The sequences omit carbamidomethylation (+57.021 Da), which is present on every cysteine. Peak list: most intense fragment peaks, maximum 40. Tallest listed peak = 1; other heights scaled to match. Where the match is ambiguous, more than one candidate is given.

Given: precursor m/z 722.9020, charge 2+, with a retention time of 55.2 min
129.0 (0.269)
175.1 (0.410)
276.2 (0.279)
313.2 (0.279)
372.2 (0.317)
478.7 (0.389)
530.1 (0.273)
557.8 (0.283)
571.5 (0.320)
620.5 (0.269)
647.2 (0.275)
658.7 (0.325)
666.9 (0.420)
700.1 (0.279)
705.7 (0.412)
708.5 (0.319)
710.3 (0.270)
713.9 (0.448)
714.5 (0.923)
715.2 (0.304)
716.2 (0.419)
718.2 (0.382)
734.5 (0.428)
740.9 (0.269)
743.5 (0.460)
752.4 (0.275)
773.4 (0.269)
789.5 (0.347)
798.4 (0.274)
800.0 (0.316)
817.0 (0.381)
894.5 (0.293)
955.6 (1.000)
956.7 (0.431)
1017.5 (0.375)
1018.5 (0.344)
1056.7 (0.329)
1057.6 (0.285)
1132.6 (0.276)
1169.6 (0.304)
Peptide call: QFLTPDKPVMLR (almost certain, 99%)
Modified residues: none | Elemental formula: C66H109N17O17S | Mass error: -0.9 ppm | Explained intensity: 30% | Cleavages seen: 5 of 11 | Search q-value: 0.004 | Source protein: Cytochrome p450 superfamily protein (TGME49_315770, S8EQL7) | Position in protein: 537-548
Ions assigned:
129.0 (0.269) ?
175.1 (0.410) y1+
276.2 (0.279) b2+
313.2 (0.279) ?
372.2 (0.317) b3-NH3+ or y6++
478.7 (0.389) y8++
530.1 (0.273) ?
557.8 (0.283) ?
571.5 (0.320) ?
620.5 (0.269) ?
647.2 (0.275) ?
658.7 (0.325) ?
666.9 (0.420) ?
700.1 (0.279) ?
705.7 (0.412) ?
708.5 (0.319) ?
710.3 (0.270) ?
713.9 (0.448) precursor-H2O++
714.5 (0.923) ?
715.2 (0.304) ?
716.2 (0.419) ?
718.2 (0.382) ?
734.5 (0.428) ?
740.9 (0.269) ?
743.5 (0.460) y6+
752.4 (0.275) ?
773.4 (0.269) ?
789.5 (0.347) ?
798.4 (0.274) ?
800.0 (0.316) ?
817.0 (0.381) ?
894.5 (0.293) ?
955.6 (1.000) y8+
956.7 (0.431) y8+ M+1
1017.5 (0.375) ?
1018.5 (0.344) ?
1056.7 (0.329) y9+
1057.6 (0.285) ?
1132.6 (0.276) ?
1169.6 (0.304) y10+

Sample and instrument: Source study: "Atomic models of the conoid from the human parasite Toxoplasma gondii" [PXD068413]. Species of origin: Toxoplasma gondii. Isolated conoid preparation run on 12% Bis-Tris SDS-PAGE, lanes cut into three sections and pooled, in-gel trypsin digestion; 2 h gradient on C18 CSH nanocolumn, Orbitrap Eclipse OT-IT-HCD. The peptides result from digestion with trypsin. Instrument for these spectra: Orbitrap Eclipse. The fragment scans are low resolution (about ±0.5 m/z).